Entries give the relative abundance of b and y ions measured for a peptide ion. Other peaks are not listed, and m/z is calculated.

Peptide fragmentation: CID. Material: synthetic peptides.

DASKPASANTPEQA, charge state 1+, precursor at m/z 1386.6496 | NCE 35
444.209 6 y4
545.257 4 y5
570.288 5 b6
657.320 4 b7
659.299 2 y6
728.357 12 b8
730.337 1 y7
817.369 7 y8
842.400 13 b9
888.406 2 y9
943.448 38 b10
985.458 100 y10
1040.501 1 b11
1113.553 23 y11
1169.543 24 b12
1200.585 25 y12
1271.623 63 y13
1297.602 33 b13

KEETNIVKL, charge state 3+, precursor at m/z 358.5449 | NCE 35
129.576 6 b2 2+
132.102 16 y1
180.136 3 y3 2+
236.678 20 y4 2+
244.621 4 b4 2+
258.145 3 b2
260.197 67 y2
293.700 15 y5 2+
301.643 34 b5 2+
344.224 46 y6 2+
359.265 3 y3
387.187 8 b3
407.719 3 b7 2+
408.745 1 y7 2+
472.349 71 y4
473.266 16 y8 2+
488.235 20 b4
586.392 8 y5
602.278 100 b5
715.362 2 b6

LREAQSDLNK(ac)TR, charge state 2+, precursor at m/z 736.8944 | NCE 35
270.192 5 b2
276.167 2 y2
399.235 5 b3
400.698 5 b7 2+
446.272 3 y3
457.241 2 b8 2+
470.272 3 b4
560.315 7 y4
598.331 7 b5
599.315 4 b10 2+
649.839 2 b11 2+
673.399 100 y5
680.352 4 y11 2+
685.363 4 b6
788.426 9 y6
800.390 100 b7
875.458 18 y7
913.474 6 b8
1003.517 8 y8
1027.517 9 b9
1074.554 15 y9
1197.622 7 b10
1203.596 21 y10
1298.670 6 b11